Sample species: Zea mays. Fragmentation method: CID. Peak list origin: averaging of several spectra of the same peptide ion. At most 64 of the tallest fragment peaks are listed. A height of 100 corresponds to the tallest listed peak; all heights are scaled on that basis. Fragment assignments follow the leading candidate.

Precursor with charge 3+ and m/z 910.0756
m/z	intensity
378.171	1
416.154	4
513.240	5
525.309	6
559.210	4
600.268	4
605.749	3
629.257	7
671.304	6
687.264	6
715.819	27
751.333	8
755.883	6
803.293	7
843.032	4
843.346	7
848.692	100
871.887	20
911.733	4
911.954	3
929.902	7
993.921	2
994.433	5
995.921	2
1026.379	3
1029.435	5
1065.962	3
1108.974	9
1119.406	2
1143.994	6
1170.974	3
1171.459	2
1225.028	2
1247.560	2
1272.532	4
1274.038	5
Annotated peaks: 416.154 (int. PC(cam)AS), 513.240 (b5), 525.309 (y5), 600.268 (b6), 671.304 (b7), 715.819 (y14^2), 751.333 (y15^2), 848.692 (y26^3), 871.887 (y18^2), 993.921 (y20^2), 994.433 (y20^2 isotope), 1029.435 (y21^2), 1143.994 (y24^2), 1170.974 (b24^2), 1171.459 (b24^2 isotope), 1272.532 (y26^2)
Peptide candidates:
- LAPC(cam)ASAAEDPGSAPSGSC(cam)C(cam)SAVHAIGK (90%)
Mods: carbamidomethylation on C4, carbamidomethylation on C19 and carbamidomethylation on C20; Molecular formula: C110H178N34O41S3; Calculated monoisotopic mass: 2727.2051 Da; Intensity explained: 70%; Bond coverage: 11 of 27; Residues whose order the peaks leave open: L1-A2, P3-C4, E9-D10, P11-S13, P15-V23, A25-K28